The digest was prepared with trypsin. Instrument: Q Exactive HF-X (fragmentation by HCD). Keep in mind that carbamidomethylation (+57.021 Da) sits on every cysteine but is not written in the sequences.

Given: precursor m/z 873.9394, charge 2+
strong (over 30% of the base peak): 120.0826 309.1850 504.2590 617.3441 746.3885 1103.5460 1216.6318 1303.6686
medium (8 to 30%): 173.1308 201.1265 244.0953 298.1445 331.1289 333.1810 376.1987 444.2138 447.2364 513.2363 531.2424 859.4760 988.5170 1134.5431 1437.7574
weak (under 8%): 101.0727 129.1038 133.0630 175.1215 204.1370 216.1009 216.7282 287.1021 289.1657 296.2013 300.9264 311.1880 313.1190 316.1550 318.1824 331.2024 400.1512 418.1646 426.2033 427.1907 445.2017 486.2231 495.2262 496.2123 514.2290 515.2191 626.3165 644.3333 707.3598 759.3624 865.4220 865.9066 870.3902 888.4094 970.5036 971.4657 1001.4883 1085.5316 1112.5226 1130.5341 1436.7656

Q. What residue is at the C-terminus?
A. Arginine, written R.

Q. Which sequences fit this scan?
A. LSDQSIDELEIGASNR
Confidence: 99%

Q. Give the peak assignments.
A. y5 504.2590, y10 1103.5460, y6 617.3441, y7 746.3885, y12 1303.6686, y11 1216.6318, y8 859.4760, y9 988.5170, y3 376.1987, internal SDQ 331.1289, b5-H2O 513.2363, b2 201.1265, internal DQ 244.0953, b4 444.2138, b5 531.2424, y4 447.2364, b3-H2O 298.1445, a2 173.1308, b3 316.1550, y1 175.1215, b6-H2O 626.3165, internal QS 216.1009, internal SDQ-H2O 313.1190, y2 289.1657, b4-H2O 426.2033, b8 888.4094, imm. Q 101.0727, b4-NH3 427.1907, b6 644.3333, y13-H2O²⁺ 707.3598, y9-H2O 970.5036, b10 1130.5341, b8-H2O 870.3902, y10-H2O 1085.5316, internal SDQS 418.1646, precursor-NH3²⁺ 865.4220, b9 1001.4883, b7 759.3624, internal SIDE 445.2017, b10-H2O 1112.5226

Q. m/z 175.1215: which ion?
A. The ion at m/z 175.1215 is y1, corresponding to the last residue (R), charge 1+.

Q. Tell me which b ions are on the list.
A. b2, b3, b4, b5, b6, b7, b8, b9 and b10.

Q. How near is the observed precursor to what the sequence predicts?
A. +12.1 ppm, based on a calculated m/z of 873.9289.